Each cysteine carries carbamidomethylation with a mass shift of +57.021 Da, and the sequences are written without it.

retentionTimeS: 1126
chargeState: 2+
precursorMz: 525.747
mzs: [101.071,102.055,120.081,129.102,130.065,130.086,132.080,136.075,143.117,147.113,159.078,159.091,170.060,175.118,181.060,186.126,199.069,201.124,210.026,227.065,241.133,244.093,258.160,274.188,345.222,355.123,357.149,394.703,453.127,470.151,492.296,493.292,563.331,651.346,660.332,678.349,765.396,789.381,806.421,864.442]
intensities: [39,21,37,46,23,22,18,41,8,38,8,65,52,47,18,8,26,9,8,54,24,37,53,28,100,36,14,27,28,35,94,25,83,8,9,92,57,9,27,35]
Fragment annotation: 175.118 y_1 +R, 274.188 y_2 +V, 345.222 y_3 +A, 492.296 y_4 +F, 563.331 y_5 +A, 678.349 y_6 +D, 806.421 y_7 +Q, 789.381 y_7-17, 394.703 y_7-18^2, 227.065 b_2-18, 355.123 b_3-18, 470.151 b_4-18, 102.055 a_1, 244.093 internal DQ, 101.071 imm. Q, 120.081 imm. F
Interpretation: EDQDAFAVR [firm, 99%]
Formula: C44H67N13O17 | Calculated mass: 1049.4778 Da | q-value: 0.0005 | Protein's organism: Bacillus subtilis | Observed mass: 1049.479 Da | Stretches of unproven order: E1-D2

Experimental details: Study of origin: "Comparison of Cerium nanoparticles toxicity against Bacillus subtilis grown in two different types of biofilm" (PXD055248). The origin of the sample is Bacillus subtilis. Sample conditions: strain: NCIB3610. Peptides were produced with trypsin as the protease. Instrument of acquisition: Q Exactive.